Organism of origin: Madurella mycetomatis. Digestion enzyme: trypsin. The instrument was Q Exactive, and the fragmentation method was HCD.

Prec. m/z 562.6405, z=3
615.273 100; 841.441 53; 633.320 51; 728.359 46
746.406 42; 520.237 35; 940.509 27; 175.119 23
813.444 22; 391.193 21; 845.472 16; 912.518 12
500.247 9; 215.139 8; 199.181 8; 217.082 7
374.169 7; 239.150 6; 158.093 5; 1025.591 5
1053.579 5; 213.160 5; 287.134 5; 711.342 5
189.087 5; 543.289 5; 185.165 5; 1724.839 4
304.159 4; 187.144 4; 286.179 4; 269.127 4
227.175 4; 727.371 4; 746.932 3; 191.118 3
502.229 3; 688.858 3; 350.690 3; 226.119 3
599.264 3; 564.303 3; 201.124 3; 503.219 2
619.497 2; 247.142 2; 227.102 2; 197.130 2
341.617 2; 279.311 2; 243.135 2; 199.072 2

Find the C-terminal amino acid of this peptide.
Arginine (R)

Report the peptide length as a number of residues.
Residues: 14.

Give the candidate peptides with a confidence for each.
VREDDILVLLESER (firm)

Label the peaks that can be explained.
158.093 [y1-NH3], 175.119 [y1], 185.165 [internal LV-CO], 189.087 [internal ES-CO], 199.072 [internal ES-H2O], 199.181 [internal IL-CO], 213.160 [internal LV], 215.139 [internal LE-CO], 217.082 [internal ES], 227.175 [internal IL], 239.150 [b2-NH3], 243.135 [internal LE], 287.134 [y2-NH3], 304.159 [y2], 374.169 [y3-NH3], 391.193 [y3], 500.247 [b4], 502.229 [y4-H2O], 520.237 [y4], 615.273 [b5], 633.320 [y5], 728.359 [b6], 746.406 [y6], 813.444 [a7], 841.441 [b7], 845.472 [y7], 912.518 [a8], 940.509 [b8]

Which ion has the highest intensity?
The peak at m/z 615.273 is assigned to b5, which represents the first 5 residues (VREDD), charge 1+.